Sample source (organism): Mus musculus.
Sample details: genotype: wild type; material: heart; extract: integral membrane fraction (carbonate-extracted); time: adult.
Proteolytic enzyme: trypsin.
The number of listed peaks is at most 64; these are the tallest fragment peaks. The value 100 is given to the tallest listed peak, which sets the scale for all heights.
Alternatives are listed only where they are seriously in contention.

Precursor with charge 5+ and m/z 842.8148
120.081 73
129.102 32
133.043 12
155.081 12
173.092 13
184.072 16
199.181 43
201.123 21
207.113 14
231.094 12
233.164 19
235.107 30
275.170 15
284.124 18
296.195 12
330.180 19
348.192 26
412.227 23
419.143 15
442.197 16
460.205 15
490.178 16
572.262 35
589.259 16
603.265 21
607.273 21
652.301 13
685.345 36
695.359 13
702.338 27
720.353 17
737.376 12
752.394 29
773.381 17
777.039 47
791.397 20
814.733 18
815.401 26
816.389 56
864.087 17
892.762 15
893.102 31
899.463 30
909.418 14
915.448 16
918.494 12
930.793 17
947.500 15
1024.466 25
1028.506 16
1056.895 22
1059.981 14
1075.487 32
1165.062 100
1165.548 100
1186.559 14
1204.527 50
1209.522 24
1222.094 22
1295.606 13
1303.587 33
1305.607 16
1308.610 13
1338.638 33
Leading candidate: ATESAFIASTDDVLISFLPLAHMFETVVEC(cam)VMLC(cam)HGAK, probability 99%
Chemical formula: C187H293N45O57S4
Precursor mass error: +1.9 ppm
Backbone bonds with an ion: 21 of 37
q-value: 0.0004
Species: Mus musculus
Order not shown by the fragments: A1-T2, E3-A5, S9-D12, S16-F17, P19-L20, H22-V27, G36-K38
Fragment annotation:
120.081 73 imm(F)
129.102 32 y1-H2O
133.043 12 imm(C(cam))
155.081 12 b2-H2O
173.092 13 b2
184.072 16 ?
199.181 43 ?
201.123 21 y2-NH3
207.113 14 int. SF-CO
231.094 12 ?
233.164 19 ?
235.107 30 int. SF
275.170 15 y3
284.124 18 b3-H2O
296.195 12 ?
330.180 19 int. ISF-H2O
348.192 26 int. ISF
412.227 23 y4
419.143 15 int. STDD
442.197 16 b5-H2O
460.205 15 b5
490.178 16 ?
572.262 35 y5
589.259 16 b6-H2O
603.265 21 ?
607.273 21 b6
652.301 13 y11++
685.345 36 y6
695.359 13 ?
702.338 27 b7-H2O
720.353 17 b7
737.376 12 ?
752.394 29 ?
773.381 17 b8-H2O
777.039 47 y20+++
791.397 20 b8
814.733 18 y21+++
815.401 26 ?
816.389 56 y7
864.087 17 ?
892.762 15 y23+++
893.102 31 y23+++ isotope
899.463 30 ?
909.418 14 ?
915.448 16 y8
918.494 12 ?
930.793 17 ?
947.500 15 ?
1024.466 25 y17++
1028.506 16 ?
1056.895 22 ?
1059.981 14 y18++
1075.487 32 y9
1165.062 100 y20++
1165.548 100 ?
1186.559 14 ?
1204.527 50 y10
1209.522 24 b12
1222.094 22 ?
1295.606 13 ?
1303.587 33 y11
1305.607 16 ?
1308.610 13 b13
1338.638 33 y23++